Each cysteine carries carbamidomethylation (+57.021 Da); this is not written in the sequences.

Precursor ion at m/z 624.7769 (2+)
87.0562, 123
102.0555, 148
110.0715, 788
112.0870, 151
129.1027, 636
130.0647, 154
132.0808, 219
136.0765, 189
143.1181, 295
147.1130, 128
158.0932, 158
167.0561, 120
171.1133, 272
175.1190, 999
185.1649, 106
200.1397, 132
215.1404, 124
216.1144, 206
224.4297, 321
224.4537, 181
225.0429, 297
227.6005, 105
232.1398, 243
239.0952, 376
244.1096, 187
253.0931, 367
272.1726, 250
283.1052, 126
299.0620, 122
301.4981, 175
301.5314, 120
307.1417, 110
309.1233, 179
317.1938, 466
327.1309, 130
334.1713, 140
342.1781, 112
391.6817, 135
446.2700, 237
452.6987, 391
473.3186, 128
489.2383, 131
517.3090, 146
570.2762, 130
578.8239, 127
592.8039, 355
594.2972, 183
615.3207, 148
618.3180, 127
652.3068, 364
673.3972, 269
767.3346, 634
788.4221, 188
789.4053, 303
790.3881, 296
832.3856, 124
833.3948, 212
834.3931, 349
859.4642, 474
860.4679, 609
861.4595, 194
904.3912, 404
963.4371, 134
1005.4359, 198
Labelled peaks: 175.12 = y1 +R, 317.19 = y3 +AA, 489.24 = y5 +GD, 652.31 = y6 +Y, 767.33 = y7 +D, 904.39 = y8 +H, 452.70 = y8²⁺, 1005.44 = y9 +T, 244.11 = b2 +GW, 158.09 = y1-NH3, 216.11 = a2, 110.07 = imm. H, 112.09 = imm. R-NH3, 136.08 = imm. Y
Ranked matches:
* GWTHDYGDAAR 0.99
Modifications: none
Theoretical neutral mass: 1247.5319 Da
Bonds covered: 7 of 10
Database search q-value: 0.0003
From protein: Uncharacterized protein (OGH68_20070, A0ABY6I945)
Protein's organism: Streptomyces peucetius
Measured neutral mass: 1247.539 Da

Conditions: The sample material stems from Streptomyces peucetius subsp. caesius. Peptides were produced with trypsin as the protease. Note that the data were acquired on Q Exactive HF with HCD fragmentation.